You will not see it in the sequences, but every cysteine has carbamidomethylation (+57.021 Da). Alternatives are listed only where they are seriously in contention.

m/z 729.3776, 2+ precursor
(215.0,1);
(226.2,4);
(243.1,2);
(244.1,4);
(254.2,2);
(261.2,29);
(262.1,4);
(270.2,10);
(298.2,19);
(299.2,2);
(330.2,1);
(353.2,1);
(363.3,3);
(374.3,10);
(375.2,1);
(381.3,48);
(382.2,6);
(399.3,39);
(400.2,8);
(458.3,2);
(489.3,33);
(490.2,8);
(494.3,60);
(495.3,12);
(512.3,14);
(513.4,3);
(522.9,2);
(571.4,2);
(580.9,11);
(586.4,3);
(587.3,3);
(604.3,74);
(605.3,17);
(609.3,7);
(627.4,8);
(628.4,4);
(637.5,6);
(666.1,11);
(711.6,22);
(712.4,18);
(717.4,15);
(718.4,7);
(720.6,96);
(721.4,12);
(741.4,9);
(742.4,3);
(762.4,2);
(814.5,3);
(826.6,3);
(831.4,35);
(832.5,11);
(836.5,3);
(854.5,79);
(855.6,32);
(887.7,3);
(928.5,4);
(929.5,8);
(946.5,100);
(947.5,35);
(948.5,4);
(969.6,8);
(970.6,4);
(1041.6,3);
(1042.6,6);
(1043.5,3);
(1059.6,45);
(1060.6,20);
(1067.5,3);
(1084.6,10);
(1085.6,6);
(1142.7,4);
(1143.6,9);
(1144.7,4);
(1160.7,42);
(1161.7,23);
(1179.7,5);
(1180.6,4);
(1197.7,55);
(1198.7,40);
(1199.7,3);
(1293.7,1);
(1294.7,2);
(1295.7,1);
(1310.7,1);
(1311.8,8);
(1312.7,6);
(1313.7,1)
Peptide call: [Formyl]-VGLTLDNIDDINK
Confidence in the match: good, 90%
Also possible: n/a
Molecular formula: C62H104N16O24; Calculated mass: 1456.7409 Da; Matched intensity: 93%; Bond coverage: 12 of 12; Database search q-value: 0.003; Source protein: Actin-like protein ARP9 (ARP9, Q05123); Residues: 313-325; Taxon: Saccharomyces cerevisiae
Fragment ions: 261.2 y2; 374.3 y3; 489.3 y4; 604.3 y5; 717.4 y6; 831.4 y7; 946.5 y8; 1059.6 y9; 1160.7 y10; 580.9 y10²⁺; 637.5 y11²⁺; 666.1 y12²⁺; 298.2 b3; 399.3 b4; 512.3 b5; 627.4 b6; 741.4 b7; 854.5 b8; 969.6 b9; 1084.6 b10; 1197.7 b11; 1311.8 b12; 244.1 y2-NH3; 586.4 y5-H2O; 587.3 y5-NH3; 814.5 y7-NH3; 928.5 y8-H2O; 929.5 y8-NH3; 1041.6 y9-H2O; 1042.6 y9-NH3; 1142.7 y10-H2O; 1143.6 y10-NH3; 381.3 b4-H2O; 494.3 b5-H2O; 609.3 b6-H2O; 836.5 b8-H2O; 1067.5 b10-NH3; 1179.7 b11-H2O; 1293.7 b12-H2O; 1294.7 b12-NH3; 270.2 a3; 826.6 a8; 720.6 precursor-H2O²⁺; 721.4 precursor-NH3²⁺; 375.2 y3 13C; 400.2 b4 13C; 490.2 y4 13C; 495.3 b5-H2O 13C; 513.4 b5 13C; 605.3 y5 13C; 628.4 b6 13C; 718.4 y6 13C; 742.4 b7 13C; 832.5 y7 13C; 855.6 b8 13C; 947.5 y8 13C; 970.6 b9 13C; 1043.5 y9-NH3 13C; 1060.6 y9 13C; 1085.6 b10 13C; 1144.7 y10-NH3 13C; 1161.7 y10 13C; 1198.7 b11 13C; 1295.7 b12-NH3 13C

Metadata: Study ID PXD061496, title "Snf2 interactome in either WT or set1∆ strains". Sample origin: Saccharomyces cerevisiae. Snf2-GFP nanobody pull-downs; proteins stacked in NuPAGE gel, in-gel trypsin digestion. Conditions of this sample: material: Snf2-GFP affinity purification; extract: GFP nanobody pull-down, in-gel trypsin digest. Proteins were proteolysed with trypsin. Acquisition was done on Orbitrap Fusion. MS2 resolution: low (0.5 m/z tolerance).